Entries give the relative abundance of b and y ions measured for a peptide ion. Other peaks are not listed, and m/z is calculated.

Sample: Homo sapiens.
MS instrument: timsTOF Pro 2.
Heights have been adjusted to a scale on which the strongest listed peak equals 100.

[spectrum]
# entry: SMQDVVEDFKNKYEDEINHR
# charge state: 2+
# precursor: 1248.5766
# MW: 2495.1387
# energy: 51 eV
|Mass|I(rel)|Annotation|
|:-:|:-:|:-:|
|539.3049|45|y4|
|668.3475|100|y5|
|904.3717|88|b8|
|1293.5780|32|b11|
|1592.7816|71|y12|

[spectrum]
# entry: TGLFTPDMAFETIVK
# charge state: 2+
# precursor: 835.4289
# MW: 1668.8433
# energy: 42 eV
|Mass|I(rel)|Annotation|
|:-:|:-:|:-:|
|246.1812|26|y2|
|272.1605|100|b3|
|419.2289|29|b4|
|460.3130|14|y4|
|520.2766|20|b5|
|589.3555|35|y5|
|617.3293|34|b6|
|736.4240|21|y6|
|807.4611|22|y7|
|863.3968|32|b8|
|934.4339|31|b9|
|938.5016|40|y8|
|1053.5286|24|y9|
|1081.5023|16|b10|
|1150.5813|56|y10|
|1251.6289|38|y11|
|1398.6974|17|y12|

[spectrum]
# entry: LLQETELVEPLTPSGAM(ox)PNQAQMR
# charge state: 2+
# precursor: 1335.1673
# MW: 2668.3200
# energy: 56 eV
|Mass|I(rel)|Annotation|
|:-:|:-:|:-:|
|585.3243|39|b5|
|714.3668|100|b6|
|827.4509|62|b7|
|926.5193|30|b8|
|1055.5619|79|b9|
|1366.7465|48|b12|
|1614.7727|49|y15|
|1678.8898|9|b16|

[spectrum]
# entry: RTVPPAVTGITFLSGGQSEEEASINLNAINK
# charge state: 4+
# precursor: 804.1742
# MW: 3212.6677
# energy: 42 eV
|Mass|I(rel)|Annotation|
|:-:|:-:|:-:|
|357.2245|48|b3|
|361.2214|9|b7++|
|374.2398|29|y3|
|411.7452|32|b8++|
|445.2769|38|y4|
|454.2773|17|b4|
|493.7851|37|y9++|
|496.7980|26|b10++|
|529.3036|21|y10++|
|547.3218|36|b11++|
|559.3198|27|y5|
|620.8561|25|b12++|
|622.3671|93|b6|
|672.4039|36|y6|
|677.3981|20|b13++|
|720.9141|6|b14++|
|721.4355|36|b7|
|777.9355|33|b16++|
|786.4468|100|y7|
|822.4832|36|b8|
|841.9648|23|b17++|
|879.5047|85|b9|
|899.5309|15|y8|
|930.9503|30|y18++|
|986.5629|9|y9|
|987.4924|23|y19++|
|992.5887|19|b10|
|1014.5234|26|b20++|
|1057.6000|19|y10|
|1061.0266|38|y20++|
|1093.6365|16|b11|
|1111.5504|20|y21++|
|1158.0793|28|b23++|
|1186.6426|13|y11|
|1240.7048|26|b12|
|1315.6852|3|y12|
|1353.7889|9|b13|
|1444.7278|6|y13|
|1531.7599|6|y14|
|1554.8639|11|b16|

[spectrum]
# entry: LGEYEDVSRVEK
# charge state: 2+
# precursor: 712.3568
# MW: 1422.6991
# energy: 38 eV
|Mass|I(rel)|Annotation|
|:-:|:-:|:-:|
|300.1554|50|b3|
|592.2613|97|b5|
|618.3569|56|y5|
|707.2883|46|b6|
|717.4254|57|y6|
|806.3567|68|b7|
|832.4523|100|y7|
|961.4949|38|y8|
|1049.4899|34|b9|
|1124.5582|48|y9|
|1148.5582|35|b10|
|1253.6008|40|y10|
|1277.6008|33|b11|
|1310.6223|59|y11|

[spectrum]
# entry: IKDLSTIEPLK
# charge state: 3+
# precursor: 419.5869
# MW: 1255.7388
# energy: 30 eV
|Mass|I(rel)|Annotation|
|:-:|:-:|:-:|
|260.1969|80|y2|
|357.2133|92|b3|
|357.2496|91|y3|
|470.2973|53|b4|
|486.2922|100|y4|
|557.3293|80|b5|
|599.3763|96|y5|
|700.4240|53|y6|
|1143.6620|82|y10|

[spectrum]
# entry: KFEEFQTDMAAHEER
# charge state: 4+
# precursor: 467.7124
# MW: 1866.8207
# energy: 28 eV
|Mass|I(rel)|Annotation|
|:-:|:-:|:-:|
|285.6352|79|y4++|
|321.1537|87|y5++|
|356.6723|62|y6++|
|405.1951|48|b6++|
|405.2133|11|b3|
|422.1925|55|y7++|
|433.2041|72|y3|
|479.7060|100|y8++|
|530.2299|77|y9++|
|534.2559|86|b4|
|570.2631|88|y4|
|641.3002|36|y5|
|681.3243|37|b5|
|712.3373|95|y6|
|809.3828|25|b6|
|843.3777|53|y7|
|958.4047|49|y8|

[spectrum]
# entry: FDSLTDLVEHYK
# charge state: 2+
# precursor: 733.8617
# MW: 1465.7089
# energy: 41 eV
|Mass|I(rel)|Annotation|
|:-:|:-:|:-:|
|263.1026|45|b2|
|310.1761|25|y2|
|350.1347|78|b3|
|447.2350|28|y3|
|463.2187|7|b4|
|564.2664|23|b5|
|576.2776|69|y4|
|675.3461|85|y5|
|788.4301|100|y6|
|792.3774|21|b7|
|891.4458|17|b8|
|903.4570|79|y7|
|1004.5048|79|y8|
|1117.5887|33|y9|
|1157.5474|6|b10|
|1204.6208|28|y10|
|1319.6478|15|y11|
|1320.6107|12|b11|

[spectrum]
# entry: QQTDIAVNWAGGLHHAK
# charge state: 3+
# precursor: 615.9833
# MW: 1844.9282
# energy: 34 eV
|Mass|I(rel)|Annotation|
|:-:|:-:|:-:|
|595.3149|7|y11++|
|657.3203|47|b6|
|662.3733|41|y6|
|719.3947|81|y7|
|790.4318|55|y8|
|795.4128|100|y15++|
|850.4186|64|b16++|
|1090.5541|55|y10|
|1189.6226|14|y11|

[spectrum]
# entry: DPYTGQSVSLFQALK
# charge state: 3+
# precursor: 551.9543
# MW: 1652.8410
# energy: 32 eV
|Mass|I(rel)|Annotation|
|:-:|:-:|:-:|
|331.2340|63|y3|
|376.1503|69|b3|
|459.2926|64|y4|
|477.1980|9|b4|
|534.2195|97|b5|
|606.3610|69|y5|
|662.2780|50|b6|
|719.4451|100|y6|
|749.3101|81|b7|
|806.4771|72|y7|
|848.3785|78|b8|
|992.5775|38|y9|
|1048.4945|59|b10|
|1177.6576|9|y11|

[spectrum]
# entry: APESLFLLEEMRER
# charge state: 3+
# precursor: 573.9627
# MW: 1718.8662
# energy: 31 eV
|Mass|I(rel)|Annotation|
|:-:|:-:|:-:|
|298.1397|82|b3|
|425.1978|68|y6++|
|538.2819|100|y8++|
|611.8161|69|y9++|
|668.3581|95|y10++|
|711.8741|90|y11++|
|720.3458|72|y5|
|776.3954|33|y12++|
|849.3883|10|y6|

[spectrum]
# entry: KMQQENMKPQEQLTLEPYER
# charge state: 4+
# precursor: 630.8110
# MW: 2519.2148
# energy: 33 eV
|Mass|I(rel)|Annotation|
|:-:|:-:|:-:|
|282.6425|33|y4++|
|380.1763|29|b6++|
|388.2013|16|b3|
|516.2599|23|b4|
|564.2776|100|y4|
|622.2997|3|b10++|
|645.3025|25|b5|
|686.8210|37|b11++|
|693.3203|27|y5|
|750.8503|32|b12++|
|759.3454|18|b6|
|806.4043|22|y6|
|807.3923|15|b13++|
|857.9162|29|b14++|
|890.3859|23|b7|
|907.4520|41|y7|
|914.4583|36|b15++|
|1018.4808|24|b8|
|1020.5360|14|y8|
|1405.6958|19|y11|